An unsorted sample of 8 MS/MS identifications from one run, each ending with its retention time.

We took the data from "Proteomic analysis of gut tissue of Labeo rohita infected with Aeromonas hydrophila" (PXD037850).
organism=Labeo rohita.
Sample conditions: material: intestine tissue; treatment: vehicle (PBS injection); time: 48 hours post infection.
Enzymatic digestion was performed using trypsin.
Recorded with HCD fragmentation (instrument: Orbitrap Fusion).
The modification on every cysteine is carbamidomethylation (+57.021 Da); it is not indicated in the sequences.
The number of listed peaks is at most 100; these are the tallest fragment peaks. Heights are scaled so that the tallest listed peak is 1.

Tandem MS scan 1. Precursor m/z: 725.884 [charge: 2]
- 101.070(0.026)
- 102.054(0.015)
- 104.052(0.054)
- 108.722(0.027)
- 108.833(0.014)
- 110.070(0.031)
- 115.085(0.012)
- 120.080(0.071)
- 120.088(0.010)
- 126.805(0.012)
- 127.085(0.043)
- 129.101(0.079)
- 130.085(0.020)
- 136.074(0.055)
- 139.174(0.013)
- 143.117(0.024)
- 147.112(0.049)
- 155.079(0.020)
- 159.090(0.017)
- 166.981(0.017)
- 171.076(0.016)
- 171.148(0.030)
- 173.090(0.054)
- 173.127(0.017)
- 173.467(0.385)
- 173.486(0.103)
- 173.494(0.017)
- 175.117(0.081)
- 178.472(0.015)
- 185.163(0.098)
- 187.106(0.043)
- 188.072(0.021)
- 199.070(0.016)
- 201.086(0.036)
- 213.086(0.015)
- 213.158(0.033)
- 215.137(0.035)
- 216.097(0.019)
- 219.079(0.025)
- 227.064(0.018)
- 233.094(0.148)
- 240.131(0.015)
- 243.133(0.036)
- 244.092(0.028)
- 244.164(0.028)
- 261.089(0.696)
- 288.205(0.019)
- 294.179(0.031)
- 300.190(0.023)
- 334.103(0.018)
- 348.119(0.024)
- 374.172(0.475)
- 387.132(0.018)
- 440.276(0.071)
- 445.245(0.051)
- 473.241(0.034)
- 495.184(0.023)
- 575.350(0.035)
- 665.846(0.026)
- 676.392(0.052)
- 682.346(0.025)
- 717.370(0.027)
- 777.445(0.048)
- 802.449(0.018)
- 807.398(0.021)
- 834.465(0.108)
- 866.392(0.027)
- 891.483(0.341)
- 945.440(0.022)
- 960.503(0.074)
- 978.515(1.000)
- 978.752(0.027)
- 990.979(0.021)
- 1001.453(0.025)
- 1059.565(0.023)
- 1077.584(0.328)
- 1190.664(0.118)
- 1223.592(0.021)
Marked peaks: 175.117 = y1+, 288.205 = y2+, 575.350 = y5+, 676.392 = y6+, 777.445 = y7+, 834.465 = y8+, 891.483 = y9+, 978.515 = y10+, 1077.584 = y11+, 1190.664 = y12+, 261.089 = b2+, 374.172 = b3+, 473.241 = b4+, 960.503 = y10-H2O+, 1059.565 = y11-H2O+, 945.440 = b10-H2O+, 233.094 = a2+, 445.245 = a4+, 717.370 = p-NH3++, 185.163 = int(LV-CO), 187.106 = int(VS), 213.158 = int(LV), 215.137 = int(EL-CO), 216.097 = int(GGT), 243.133 = int(EL), 300.190 = int(LVS), 102.054 = immonium E, 104.052 = immonium M
Putative peptide: MELVSGGTTSTVLR
ID confidence: 99%
tR = 58.4 min

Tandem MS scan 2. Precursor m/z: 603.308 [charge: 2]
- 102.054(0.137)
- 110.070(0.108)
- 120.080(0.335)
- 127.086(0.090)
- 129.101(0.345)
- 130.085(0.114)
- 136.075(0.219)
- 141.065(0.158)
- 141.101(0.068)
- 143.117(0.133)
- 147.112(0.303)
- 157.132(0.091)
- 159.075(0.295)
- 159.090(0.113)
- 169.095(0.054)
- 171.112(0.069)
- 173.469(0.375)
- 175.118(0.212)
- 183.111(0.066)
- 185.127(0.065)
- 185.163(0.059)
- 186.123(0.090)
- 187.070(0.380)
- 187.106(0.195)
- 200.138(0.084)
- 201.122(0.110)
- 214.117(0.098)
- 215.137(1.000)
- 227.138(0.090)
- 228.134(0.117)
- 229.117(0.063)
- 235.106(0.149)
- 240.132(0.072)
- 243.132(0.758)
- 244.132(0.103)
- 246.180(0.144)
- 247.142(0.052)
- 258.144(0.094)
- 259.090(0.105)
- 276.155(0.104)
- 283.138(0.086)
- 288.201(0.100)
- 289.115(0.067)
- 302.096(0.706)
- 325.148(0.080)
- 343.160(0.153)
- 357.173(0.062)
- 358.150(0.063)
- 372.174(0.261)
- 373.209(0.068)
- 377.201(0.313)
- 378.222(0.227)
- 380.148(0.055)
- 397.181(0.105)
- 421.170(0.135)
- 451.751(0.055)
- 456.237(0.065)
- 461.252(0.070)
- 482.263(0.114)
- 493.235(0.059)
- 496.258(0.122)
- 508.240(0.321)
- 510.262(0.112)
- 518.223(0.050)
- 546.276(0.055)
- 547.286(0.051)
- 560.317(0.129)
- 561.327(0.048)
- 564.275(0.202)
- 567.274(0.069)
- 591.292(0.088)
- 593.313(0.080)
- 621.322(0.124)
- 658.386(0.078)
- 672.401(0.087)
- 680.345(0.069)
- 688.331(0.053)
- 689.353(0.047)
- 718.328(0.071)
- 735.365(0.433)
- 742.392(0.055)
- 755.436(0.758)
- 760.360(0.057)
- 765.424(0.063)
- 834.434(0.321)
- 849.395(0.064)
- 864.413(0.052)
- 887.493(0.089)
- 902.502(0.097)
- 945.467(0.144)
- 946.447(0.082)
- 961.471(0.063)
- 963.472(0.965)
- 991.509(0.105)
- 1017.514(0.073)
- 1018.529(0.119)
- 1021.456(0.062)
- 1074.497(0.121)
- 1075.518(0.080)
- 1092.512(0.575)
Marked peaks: 147.112 = y1+, 276.155 = y2+, 377.201 = y3+, 508.240 = y4+, 621.322 = y5+, 735.365 = y6+, 834.434 = y7+, 963.472 = y8+, 1092.512 = y9+, 243.132 = b2+, 372.174 = b3+, 129.101 = y1-H2O+, 130.085 = y1-NH3+, 258.144 = y2-H2O+, 945.467 = y8-H2O+, 946.447 = y8-NH3+, 1074.497 = y9-H2O+, 567.274 = b5-H2O+, 215.137 = a2+, 325.148 = int(EVN-H2O), 343.160 = int(EVN), 102.054 = immonium E
Putative peptide: IEEVNIMTEK
ID confidence: 99%
Probably mixed in: GEDFPANNIVK, 2+, precursor 602.31. Ions: 187.070 = b2+, 246.180 = y2+, 302.096 = b3+, 658.386 = y6+, 755.436 = y7+, 902.502 = y8+
tR = 51.4 min

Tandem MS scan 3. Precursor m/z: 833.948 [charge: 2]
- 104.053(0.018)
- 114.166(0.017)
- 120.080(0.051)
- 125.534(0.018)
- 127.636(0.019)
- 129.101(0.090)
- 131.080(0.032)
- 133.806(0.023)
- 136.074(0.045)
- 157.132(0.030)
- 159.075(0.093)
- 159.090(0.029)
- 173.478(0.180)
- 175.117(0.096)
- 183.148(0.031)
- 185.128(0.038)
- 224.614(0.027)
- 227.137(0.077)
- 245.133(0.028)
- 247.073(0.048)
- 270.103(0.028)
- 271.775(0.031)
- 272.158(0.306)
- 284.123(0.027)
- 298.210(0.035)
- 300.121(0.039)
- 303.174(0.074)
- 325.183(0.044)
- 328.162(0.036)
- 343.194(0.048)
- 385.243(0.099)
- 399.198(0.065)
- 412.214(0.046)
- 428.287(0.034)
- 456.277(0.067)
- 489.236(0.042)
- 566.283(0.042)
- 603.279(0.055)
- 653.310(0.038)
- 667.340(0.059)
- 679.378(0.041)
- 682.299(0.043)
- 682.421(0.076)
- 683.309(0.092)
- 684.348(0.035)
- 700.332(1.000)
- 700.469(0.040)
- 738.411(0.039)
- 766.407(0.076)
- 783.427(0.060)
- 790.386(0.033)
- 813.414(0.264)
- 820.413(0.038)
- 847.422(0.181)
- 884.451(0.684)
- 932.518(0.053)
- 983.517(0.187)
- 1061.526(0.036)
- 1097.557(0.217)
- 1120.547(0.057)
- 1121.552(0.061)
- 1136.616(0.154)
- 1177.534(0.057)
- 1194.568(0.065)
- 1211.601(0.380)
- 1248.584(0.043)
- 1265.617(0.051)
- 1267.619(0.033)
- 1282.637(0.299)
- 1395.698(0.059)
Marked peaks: 175.117 = y1+, 303.174 = y2+, 489.236 = y4+, 603.279 = y5+, 700.332 = y6+, 813.414 = y7+, 884.451 = y8+, 983.517 = y9+, 1097.557 = y10+, 1211.601 = y11+, 1282.637 = y12+, 159.075 = b2+, 272.158 = b3+, 385.243 = b4+, 456.277 = b5+, 783.427 = b8+, 683.309 = y6-NH3+, 1194.568 = y11-NH3+, 1265.617 = y12-NH3+, 667.340 = b7-NH3+, 766.407 = b8-NH3+, 131.080 = a2+, 157.132 = int(AL-CO), 185.128 = int(AL), 298.210 = int(ALL), 325.183 = int(LPN), 399.198 = int(ANNV)
Putative peptide: SALLANNVALPNGEQR
ID confidence: 99%
tR = 59.5 min

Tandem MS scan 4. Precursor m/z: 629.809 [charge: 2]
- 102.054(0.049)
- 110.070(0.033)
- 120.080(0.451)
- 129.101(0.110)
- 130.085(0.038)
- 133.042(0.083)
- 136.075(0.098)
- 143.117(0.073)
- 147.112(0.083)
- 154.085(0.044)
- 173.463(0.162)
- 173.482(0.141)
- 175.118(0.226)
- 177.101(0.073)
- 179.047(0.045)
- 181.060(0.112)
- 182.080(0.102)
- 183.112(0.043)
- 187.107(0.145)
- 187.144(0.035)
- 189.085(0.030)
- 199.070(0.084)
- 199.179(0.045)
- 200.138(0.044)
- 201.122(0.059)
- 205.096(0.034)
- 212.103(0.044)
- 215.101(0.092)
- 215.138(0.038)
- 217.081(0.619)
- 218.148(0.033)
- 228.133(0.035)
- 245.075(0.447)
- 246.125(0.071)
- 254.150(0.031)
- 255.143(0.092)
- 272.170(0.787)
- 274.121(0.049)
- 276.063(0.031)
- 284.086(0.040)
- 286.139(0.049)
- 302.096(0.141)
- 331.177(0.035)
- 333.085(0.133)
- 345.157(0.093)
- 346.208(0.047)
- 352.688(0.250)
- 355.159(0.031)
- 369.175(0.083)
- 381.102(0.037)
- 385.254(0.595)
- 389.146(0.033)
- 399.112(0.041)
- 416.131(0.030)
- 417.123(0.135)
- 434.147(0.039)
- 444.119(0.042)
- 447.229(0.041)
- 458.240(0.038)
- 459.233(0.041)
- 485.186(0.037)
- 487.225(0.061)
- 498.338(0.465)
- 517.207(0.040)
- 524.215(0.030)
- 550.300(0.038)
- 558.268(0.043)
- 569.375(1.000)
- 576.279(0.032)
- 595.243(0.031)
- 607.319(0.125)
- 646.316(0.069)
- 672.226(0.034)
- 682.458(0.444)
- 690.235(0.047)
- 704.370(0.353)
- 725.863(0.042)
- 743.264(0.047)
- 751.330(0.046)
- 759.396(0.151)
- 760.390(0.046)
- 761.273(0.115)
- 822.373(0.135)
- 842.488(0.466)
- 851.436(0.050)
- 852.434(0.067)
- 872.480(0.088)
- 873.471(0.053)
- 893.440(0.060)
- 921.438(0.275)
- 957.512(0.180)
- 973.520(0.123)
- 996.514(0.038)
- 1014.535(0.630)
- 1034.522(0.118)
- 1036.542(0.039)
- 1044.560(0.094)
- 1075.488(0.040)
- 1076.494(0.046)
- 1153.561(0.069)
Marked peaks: 175.118 = y1+, 272.170 = y2+, 385.254 = y3+, 498.338 = y4+, 569.375 = y5+, 682.458 = y6+, 842.488 = y7+, 957.512 = y8+, 1014.535 = y9+, 245.075 = b2+, 302.096 = b3+, 417.123 = b4+, 690.235 = b6+, 761.273 = b7+, 255.143 = y2-NH3+, 284.086 = b3-H2O+, 399.112 = b4-H2O+, 672.226 = b6-H2O+, 743.264 = b7-H2O+, 217.081 = a2+, 246.125 = int(CL-CO), 274.121 = int(CL), 276.063 = int(DC), 333.085 = int(GDC), 345.157 = int(CLA), 389.146 = int(DCL), 458.240 = int(CLAI), 102.054 = immonium E, 133.042 = immonium C(cam)
Putative peptide: DEGDCLAIIPR
ID confidence: 99%
tR = 70.5 min

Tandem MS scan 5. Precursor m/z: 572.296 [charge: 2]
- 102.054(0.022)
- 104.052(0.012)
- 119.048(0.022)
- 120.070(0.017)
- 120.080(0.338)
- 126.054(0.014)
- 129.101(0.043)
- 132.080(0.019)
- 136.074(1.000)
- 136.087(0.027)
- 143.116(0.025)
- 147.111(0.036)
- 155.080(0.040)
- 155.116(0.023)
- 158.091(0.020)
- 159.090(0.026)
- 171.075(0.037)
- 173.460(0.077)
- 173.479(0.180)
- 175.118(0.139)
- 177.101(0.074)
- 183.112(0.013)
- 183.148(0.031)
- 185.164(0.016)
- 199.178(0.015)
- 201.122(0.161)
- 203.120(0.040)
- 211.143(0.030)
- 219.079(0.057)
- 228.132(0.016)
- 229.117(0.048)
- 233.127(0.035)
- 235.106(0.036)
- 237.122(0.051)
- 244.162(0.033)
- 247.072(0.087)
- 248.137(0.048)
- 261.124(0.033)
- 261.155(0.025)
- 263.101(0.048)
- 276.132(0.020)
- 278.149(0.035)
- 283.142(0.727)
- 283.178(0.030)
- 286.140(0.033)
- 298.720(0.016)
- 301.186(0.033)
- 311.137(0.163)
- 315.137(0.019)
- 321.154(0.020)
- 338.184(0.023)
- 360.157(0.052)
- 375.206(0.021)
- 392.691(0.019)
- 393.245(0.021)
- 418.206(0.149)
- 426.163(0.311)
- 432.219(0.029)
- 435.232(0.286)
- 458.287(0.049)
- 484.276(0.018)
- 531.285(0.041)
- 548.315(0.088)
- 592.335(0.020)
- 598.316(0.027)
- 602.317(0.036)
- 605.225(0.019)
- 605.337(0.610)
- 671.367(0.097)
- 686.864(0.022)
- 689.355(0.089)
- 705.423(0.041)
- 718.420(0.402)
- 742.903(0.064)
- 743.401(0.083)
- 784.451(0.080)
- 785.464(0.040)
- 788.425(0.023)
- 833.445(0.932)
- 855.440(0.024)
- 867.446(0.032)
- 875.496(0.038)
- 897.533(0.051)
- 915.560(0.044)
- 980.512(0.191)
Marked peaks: 175.118 = y1+, 338.184 = y2+, 435.232 = y3+, 548.315 = y4+, 605.337 = y5+, 718.420 = y6+, 833.445 = y7+, 980.512 = y8+, 311.137 = b2+, 426.163 = b3+, 158.091 = y1-NH3+, 321.154 = y2-NH3+, 418.206 = y3-NH3+, 531.285 = y4-NH3+, 283.142 = a2+, 183.148 = int(LP-CO), 211.143 = int(LP), 235.106 = int(FD-CO), 263.101 = int(FD), 286.140 = int(DLG), 120.080 = immonium F, 136.074 = immonium Y
Putative peptide: YFDLGLPYR
ID confidence: 99%
Probably mixed in: EVINAAMAQVSAVAEGR, 3+, precursor 572.63. Ions: 229.117 = b2+, 432.219 = y4+, 598.316 = b6+, 602.317 = y6+, 689.355 = y7+, 788.425 = y8+
tR = 78.5 min

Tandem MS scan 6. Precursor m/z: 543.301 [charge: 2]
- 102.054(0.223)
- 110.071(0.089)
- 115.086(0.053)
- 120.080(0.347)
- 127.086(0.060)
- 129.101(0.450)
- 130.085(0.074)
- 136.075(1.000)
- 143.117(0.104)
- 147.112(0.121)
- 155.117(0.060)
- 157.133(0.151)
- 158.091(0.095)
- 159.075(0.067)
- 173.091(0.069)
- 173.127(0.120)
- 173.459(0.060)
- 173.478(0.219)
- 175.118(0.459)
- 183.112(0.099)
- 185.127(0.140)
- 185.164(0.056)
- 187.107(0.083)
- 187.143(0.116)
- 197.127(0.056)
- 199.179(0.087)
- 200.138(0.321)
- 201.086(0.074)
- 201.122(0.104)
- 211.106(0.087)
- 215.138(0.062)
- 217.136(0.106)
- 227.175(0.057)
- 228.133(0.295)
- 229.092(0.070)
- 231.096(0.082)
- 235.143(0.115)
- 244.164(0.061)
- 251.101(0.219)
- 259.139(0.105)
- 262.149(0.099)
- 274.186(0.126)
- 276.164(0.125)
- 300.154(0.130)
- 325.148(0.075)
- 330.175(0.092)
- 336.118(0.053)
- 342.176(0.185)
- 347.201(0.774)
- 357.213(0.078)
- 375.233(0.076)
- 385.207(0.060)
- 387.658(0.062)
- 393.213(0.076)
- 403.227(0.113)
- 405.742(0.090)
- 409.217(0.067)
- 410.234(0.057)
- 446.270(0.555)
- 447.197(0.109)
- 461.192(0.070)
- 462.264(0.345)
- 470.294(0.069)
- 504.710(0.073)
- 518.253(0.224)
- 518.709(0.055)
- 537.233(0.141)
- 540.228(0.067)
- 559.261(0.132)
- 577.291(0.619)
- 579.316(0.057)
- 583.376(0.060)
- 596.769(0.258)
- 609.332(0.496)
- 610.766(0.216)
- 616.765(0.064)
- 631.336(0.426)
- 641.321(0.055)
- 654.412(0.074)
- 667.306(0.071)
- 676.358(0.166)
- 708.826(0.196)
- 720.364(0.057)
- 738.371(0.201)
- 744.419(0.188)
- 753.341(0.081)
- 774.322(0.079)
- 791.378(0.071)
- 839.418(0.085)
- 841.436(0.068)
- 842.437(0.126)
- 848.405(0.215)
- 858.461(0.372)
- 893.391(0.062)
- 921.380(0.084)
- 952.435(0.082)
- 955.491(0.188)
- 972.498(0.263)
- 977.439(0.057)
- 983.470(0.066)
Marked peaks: 175.118 = y1+, 274.186 = y2+, 403.227 = y3+, 518.253 = y4+, 631.336 = y5+, 744.419 = y6+, 858.461 = y7+, 972.498 = y8+, 228.133 = b2+, 342.176 = b3+, 158.091 = y1-NH3+, 841.436 = y7-NH3+, 211.106 = b2-NH3+, 325.148 = b3-NH3+, 200.138 = a2+, 102.054 = immonium E
Putative peptide: INNLLDEVR
ID confidence: 99%
Probably mixed in: IKDLLAEGDVDSLSR, 3+, precursor 544.29. Ions: 262.149 = y2+, 357.213 = b3+, 375.233 = y3+, 462.264 = y4+, 470.294 = b4+, 577.291 = y5+, 583.376 = b5+, 654.412 = b6+, 676.358 = y6+, 791.378 = y7+, 848.405 = y8+, 977.439 = y9+
tR = 59.3 min

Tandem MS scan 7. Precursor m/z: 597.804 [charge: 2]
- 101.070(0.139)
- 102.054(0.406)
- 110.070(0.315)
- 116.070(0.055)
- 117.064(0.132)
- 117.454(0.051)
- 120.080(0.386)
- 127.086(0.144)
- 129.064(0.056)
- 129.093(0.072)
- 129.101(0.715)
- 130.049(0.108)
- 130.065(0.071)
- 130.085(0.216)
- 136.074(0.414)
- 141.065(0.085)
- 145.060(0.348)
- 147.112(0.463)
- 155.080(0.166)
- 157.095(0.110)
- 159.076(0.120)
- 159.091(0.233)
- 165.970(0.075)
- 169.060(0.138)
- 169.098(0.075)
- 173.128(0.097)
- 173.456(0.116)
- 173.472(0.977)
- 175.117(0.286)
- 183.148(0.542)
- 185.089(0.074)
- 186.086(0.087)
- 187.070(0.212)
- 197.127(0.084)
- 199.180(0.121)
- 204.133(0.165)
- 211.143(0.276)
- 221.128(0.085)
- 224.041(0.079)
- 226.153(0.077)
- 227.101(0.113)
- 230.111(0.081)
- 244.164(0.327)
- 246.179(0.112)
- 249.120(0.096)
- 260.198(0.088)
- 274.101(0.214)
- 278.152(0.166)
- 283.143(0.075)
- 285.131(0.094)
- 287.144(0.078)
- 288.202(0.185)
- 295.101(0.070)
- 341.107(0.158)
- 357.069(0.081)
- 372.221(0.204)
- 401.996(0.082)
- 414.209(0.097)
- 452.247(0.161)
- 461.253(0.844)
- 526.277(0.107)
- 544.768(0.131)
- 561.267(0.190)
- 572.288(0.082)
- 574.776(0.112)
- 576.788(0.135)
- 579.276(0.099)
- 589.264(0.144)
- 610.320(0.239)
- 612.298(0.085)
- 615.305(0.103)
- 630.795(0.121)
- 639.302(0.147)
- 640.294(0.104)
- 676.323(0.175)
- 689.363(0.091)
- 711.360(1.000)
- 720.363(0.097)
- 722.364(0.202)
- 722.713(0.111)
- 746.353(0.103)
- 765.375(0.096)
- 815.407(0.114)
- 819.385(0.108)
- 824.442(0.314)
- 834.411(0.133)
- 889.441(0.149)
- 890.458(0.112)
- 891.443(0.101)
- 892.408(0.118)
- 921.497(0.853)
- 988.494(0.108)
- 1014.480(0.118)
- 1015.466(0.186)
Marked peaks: 147.112 = y1+, 246.179 = y2+, 610.320 = y5+, 711.360 = y6+, 824.442 = y7+, 921.497 = y8+, 461.253 = y8++, 145.060 = b2+, 274.101 = b3+, 129.101 = y1-H2O+, 130.085 = y1-NH3+, 452.247 = y8-H2O++, 117.064 = a2+, 676.323 = int(PITSNY), 102.054 = immonium E, 136.074 = immonium Y
Putative peptide: SGEPITSNYVK
ID confidence: 99%
tR = 39.6 min

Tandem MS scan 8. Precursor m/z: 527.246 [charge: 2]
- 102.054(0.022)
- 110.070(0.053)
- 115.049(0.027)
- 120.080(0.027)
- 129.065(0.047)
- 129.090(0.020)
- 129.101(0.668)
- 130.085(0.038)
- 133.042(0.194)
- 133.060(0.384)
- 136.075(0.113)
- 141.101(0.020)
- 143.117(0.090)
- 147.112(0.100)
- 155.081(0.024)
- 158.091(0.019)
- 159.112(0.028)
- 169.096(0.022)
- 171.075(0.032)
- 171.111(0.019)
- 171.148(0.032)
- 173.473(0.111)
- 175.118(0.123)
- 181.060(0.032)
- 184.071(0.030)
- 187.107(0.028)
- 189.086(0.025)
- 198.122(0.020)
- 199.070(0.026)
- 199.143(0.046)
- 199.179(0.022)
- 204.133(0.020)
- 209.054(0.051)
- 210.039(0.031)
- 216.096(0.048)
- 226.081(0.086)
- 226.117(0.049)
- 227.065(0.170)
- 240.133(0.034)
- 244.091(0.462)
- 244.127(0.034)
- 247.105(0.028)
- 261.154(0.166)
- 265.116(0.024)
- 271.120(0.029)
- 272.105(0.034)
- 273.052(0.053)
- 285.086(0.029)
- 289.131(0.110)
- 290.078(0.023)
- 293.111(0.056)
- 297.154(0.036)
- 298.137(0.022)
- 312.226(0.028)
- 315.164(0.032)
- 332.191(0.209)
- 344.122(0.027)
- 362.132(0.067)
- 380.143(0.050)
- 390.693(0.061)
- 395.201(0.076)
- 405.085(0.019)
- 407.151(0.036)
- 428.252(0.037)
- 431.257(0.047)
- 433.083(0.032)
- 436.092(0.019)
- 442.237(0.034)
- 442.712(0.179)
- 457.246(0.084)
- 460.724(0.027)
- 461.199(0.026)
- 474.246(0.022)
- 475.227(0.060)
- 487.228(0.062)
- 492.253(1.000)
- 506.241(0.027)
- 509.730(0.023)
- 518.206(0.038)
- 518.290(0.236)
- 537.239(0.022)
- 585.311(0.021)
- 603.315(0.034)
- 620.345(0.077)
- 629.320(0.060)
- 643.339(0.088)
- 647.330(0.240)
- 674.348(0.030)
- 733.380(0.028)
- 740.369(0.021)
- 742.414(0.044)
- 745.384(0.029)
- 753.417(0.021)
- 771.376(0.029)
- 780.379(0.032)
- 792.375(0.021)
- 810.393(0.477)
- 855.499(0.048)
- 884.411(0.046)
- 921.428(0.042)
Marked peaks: 147.112 = y1+, 261.154 = y2+, 332.191 = y3+, 431.257 = y4+, 518.290 = y5+, 647.330 = y6+, 810.393 = y7+, 244.091 = b2+, 407.151 = b3+, 129.101 = y1-H2O+, 130.085 = y1-NH3+, 244.127 = y2-NH3+, 315.164 = y3-NH3+, 629.320 = y6-H2O+, 921.428 = y8-NH3+, 460.724 = y8-H2O++, 226.081 = b2-H2O+, 227.065 = b2-NH3+, 216.096 = a2+, 362.132 = int(YES-H2O), 380.143 = int(YES), 102.054 = immonium E, 136.075 = immonium Y
Putative peptide: DQYESVANK
ID confidence: 99%
tR = 27.1 min